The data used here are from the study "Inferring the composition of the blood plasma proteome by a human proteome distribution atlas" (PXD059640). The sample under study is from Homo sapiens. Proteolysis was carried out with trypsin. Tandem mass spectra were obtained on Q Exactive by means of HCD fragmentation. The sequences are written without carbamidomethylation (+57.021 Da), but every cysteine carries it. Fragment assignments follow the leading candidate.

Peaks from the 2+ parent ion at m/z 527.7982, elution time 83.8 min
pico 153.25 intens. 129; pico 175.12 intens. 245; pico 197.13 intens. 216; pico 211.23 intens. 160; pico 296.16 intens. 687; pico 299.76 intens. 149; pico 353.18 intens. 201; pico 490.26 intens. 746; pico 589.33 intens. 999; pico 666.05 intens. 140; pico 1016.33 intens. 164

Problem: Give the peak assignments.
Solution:
m/z 175.12: y1
m/z 197.13: a2
m/z 296.16: b3
m/z 353.18: b4
m/z 490.26: y4
m/z 589.33: y5

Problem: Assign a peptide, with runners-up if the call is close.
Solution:
1. (-17.03)-QLAGLVESVR, probability 0.99

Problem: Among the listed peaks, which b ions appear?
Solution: b3 and b4.

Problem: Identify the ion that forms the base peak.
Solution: m/z 589.33, ion y5, the last 5 residues (VESVR), charge 1+.

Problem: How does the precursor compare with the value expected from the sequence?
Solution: The m/z should be 527.7982 in theory, so the error is 0.0 ppm.